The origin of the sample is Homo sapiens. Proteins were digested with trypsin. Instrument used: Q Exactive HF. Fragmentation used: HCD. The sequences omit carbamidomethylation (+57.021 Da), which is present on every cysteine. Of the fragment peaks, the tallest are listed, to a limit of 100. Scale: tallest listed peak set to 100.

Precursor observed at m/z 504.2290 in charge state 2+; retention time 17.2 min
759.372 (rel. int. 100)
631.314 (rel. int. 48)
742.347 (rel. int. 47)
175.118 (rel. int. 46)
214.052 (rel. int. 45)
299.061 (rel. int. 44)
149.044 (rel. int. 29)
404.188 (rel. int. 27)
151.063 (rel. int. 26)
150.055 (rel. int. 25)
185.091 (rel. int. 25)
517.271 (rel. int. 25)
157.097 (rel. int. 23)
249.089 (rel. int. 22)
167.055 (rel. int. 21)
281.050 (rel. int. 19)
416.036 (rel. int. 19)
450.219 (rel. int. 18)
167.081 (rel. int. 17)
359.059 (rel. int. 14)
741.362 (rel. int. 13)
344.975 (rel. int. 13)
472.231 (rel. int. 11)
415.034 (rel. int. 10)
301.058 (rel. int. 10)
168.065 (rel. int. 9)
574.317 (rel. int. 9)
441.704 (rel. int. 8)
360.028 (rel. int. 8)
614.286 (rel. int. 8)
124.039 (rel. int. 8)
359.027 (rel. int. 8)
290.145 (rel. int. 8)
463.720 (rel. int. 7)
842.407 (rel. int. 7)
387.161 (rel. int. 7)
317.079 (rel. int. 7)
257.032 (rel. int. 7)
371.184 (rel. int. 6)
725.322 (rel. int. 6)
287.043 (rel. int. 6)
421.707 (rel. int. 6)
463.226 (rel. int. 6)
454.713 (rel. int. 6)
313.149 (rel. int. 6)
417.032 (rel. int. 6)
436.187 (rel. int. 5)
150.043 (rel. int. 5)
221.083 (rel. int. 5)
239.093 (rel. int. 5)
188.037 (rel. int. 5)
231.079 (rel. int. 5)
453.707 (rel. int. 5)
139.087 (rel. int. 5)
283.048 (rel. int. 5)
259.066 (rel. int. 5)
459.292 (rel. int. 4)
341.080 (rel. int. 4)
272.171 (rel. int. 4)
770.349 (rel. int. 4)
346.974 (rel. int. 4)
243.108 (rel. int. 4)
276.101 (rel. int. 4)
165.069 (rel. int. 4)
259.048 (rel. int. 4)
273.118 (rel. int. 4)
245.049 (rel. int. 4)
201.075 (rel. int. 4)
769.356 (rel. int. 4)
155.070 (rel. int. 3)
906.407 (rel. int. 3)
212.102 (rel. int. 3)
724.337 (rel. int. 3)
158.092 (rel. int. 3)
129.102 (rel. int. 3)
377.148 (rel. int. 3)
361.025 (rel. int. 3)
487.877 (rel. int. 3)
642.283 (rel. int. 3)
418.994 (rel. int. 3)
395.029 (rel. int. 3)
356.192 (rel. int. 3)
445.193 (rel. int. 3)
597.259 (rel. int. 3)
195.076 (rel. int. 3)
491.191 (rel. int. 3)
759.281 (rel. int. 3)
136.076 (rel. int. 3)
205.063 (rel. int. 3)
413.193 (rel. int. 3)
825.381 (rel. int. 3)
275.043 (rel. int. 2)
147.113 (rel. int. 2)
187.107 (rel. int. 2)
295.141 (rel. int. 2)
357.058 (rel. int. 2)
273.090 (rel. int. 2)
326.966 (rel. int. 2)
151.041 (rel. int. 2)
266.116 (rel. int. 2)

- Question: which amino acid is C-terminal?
  R, arginine.

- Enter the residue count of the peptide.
  8 residues.

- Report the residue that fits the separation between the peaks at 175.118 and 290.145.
  The distance between the peaks is 115.027, which fits the residue mass of aspartate (D), 115.027.

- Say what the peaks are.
  158.092 y1-NH3+, 175.118 y1+, 185.091 b2-CH4SO+, 231.079 b2-H2O+, 249.089 b2+, 273.118 y2-NH3+, 290.145 y2+, 313.149 b3-CH4SO+, 356.192 internal-QNL, 371.184 y6-H2O++, 377.148 b3+, 387.161 y3-NH3+, 404.188 y3+, 421.707 y7-CH4SO++, 445.193 y7-NH3++, 453.707 y7++, 472.231 precursor-CH4SO++, 491.191 b4+, 517.271 y4+, 614.286 y5-NH3+, 631.314 y5+, 741.362 y6-H2O+, 742.347 y6-NH3+, 759.372 y6+, 842.407 y7-CH4SO+, 906.407 y7+

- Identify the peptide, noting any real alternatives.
  TM(+15.99)QNLNDR
Estimated confidence: 0.99

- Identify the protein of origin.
  Keratin, type I cytoskeletal 23 (KRT23, Q9C075), residues 75 to 82 (other genes whose proteins hold it: 13).

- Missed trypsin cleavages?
  None present.